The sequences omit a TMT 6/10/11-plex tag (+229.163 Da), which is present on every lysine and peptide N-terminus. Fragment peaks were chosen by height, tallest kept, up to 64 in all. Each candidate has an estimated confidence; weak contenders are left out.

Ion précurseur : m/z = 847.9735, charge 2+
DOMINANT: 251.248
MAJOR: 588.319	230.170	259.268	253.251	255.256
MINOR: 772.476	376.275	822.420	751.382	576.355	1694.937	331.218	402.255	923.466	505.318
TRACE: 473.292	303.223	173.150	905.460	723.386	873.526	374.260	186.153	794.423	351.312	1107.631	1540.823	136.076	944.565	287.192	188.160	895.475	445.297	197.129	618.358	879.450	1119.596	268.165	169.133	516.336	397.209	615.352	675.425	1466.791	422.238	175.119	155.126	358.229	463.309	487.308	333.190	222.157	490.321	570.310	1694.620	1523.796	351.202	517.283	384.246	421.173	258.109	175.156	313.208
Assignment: TAADYATPVAEK, firm, 99%
Elemental formula: C70[13C]8H125N15[15N]2O24 | Monoisotopic mass: 1693.9292 Da | Precursor error: +1.9 ppm | Explained intensity: 57% | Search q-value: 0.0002 | Species: Pisum sativum | Precursor neutral mass: 1693.932 Da | Residues whose order the peaks leave open: none
Assignments: 376.275 y1; 505.318 y2; 576.355 y3; 675.425 y4; 772.476 y5; 873.526 y6; 944.565 y7; 1107.631 y8; 331.218 b1; 402.255 b2; 473.292 b3; 588.319 b4; 751.382 b5; 822.420 b6; 923.466 b7; 1119.596 b9; 487.308 y2-H2O; 384.246 b2-H2O; 570.310 b4-H2O; 905.460 b7-H2O; 303.223 a1; 374.260 a2; 445.297 a3; 723.386 a5; 794.423 a6; 895.475 a7; 1694.937 precursor; 169.133 internal PV-CO; 197.129 internal PV; 258.109 internal AAD; 268.165 internal PVA; 397.209 internal PVAE; 421.173 internal AADY; 136.076 imm. Y; 230.170 whole tag

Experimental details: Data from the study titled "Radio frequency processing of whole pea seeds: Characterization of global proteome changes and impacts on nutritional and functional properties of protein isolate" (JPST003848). The sample is from Lathyrus oleraceus subsp. oleraceus. Sample conditions: material: seed protein isolate. The protein sample was treated with trypsin for digestion. Acquisition was done on Q Exactive.